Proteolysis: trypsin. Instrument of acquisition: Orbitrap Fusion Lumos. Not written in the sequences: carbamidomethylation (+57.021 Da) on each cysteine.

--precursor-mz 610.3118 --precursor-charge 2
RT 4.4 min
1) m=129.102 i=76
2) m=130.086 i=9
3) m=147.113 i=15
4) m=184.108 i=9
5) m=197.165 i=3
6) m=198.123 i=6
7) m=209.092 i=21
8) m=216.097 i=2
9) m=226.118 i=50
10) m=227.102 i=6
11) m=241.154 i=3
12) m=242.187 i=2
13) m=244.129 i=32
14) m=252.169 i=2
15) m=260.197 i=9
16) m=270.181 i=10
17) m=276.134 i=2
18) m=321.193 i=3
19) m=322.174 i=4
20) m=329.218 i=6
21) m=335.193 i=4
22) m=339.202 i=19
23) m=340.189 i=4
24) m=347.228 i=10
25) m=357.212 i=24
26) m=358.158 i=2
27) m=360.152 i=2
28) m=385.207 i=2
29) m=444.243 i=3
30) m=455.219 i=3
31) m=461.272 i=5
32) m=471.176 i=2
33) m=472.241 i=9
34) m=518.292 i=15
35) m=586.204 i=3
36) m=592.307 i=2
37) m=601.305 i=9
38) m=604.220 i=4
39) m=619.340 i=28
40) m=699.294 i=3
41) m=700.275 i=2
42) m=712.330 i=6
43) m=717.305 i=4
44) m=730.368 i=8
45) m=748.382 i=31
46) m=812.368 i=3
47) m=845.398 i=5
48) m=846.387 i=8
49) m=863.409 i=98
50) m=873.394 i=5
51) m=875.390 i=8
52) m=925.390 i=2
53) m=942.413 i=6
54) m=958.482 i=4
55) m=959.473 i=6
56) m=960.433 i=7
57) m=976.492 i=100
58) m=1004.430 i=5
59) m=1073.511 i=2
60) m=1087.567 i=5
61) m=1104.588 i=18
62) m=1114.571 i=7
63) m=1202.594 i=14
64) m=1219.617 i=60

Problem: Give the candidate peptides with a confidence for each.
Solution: DKLDETGNSLK
Confidence in the match: 99%

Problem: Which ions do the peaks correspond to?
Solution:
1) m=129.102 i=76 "y1-H2O"
2) m=130.086 i=9 "y1-NH3"
3) m=147.113 i=15 "y1"
4) m=184.108 i=9 "n/a"
5) m=197.165 i=3 "n/a"
6) m=198.123 i=6 "n/a"
7) m=209.092 i=21 "n/a"
8) m=216.097 i=2 "n/a"
9) m=226.118 i=50 "b2-H2O"
10) m=227.102 i=6 "b2-NH3"
11) m=241.154 i=3 "n/a"
12) m=242.187 i=2 "y2-H2O"
13) m=244.129 i=32 "b2"
14) m=252.169 i=2 "n/a"
15) m=260.197 i=9 "y2"
16) m=270.181 i=10 "n/a"
17) m=276.134 i=2 "n/a"
18) m=321.193 i=3 "n/a"
19) m=322.174 i=4 "n/a"
20) m=329.218 i=6 "a3"
21) m=335.193 i=4 "n/a"
22) m=339.202 i=19 "b3-H2O"
23) m=340.189 i=4 "b3-NH3"
24) m=347.228 i=10 "y3"
25) m=357.212 i=24 "b3"
26) m=358.158 i=2 "LDE internal"
27) m=360.152 i=2 "TGNS internal"
28) m=385.207 i=2 "n/a"
29) m=444.243 i=3 "y4-NH3"
30) m=455.219 i=3 "n/a"
31) m=461.272 i=5 "y4"
32) m=471.176 i=2 "n/a"
33) m=472.241 i=9 "b4"
34) m=518.292 i=15 "y5"
35) m=586.204 i=3 "n/a"
36) m=592.307 i=2 "n/a"
37) m=601.305 i=9 "parent-H2O^2"
38) m=604.220 i=4 "n/a"
39) m=619.340 i=28 "y6"
40) m=699.294 i=3 "n/a"
41) m=700.275 i=2 "n/a"
42) m=712.330 i=6 "n/a"
43) m=717.305 i=4 "n/a"
44) m=730.368 i=8 "y7-H2O"
45) m=748.382 i=31 "y7"
46) m=812.368 i=3 "n/a"
47) m=845.398 i=5 "y8-H2O"
48) m=846.387 i=8 "y8-NH3"
49) m=863.409 i=98 "y8"
50) m=873.394 i=5 "b8"
51) m=875.390 i=8 "n/a"
52) m=925.390 i=2 "n/a"
53) m=942.413 i=6 "b9-H2O"
54) m=958.482 i=4 "y9-H2O"
55) m=959.473 i=6 "y9-NH3"
56) m=960.433 i=7 "b9"
57) m=976.492 i=100 "y9"
58) m=1004.430 i=5 "n/a"
59) m=1073.511 i=2 "b10"
60) m=1087.567 i=5 "y10-NH3"
61) m=1104.588 i=18 "y10"
62) m=1114.571 i=7 "n/a"
63) m=1202.594 i=14 "n/a"
64) m=1219.617 i=60 "parent"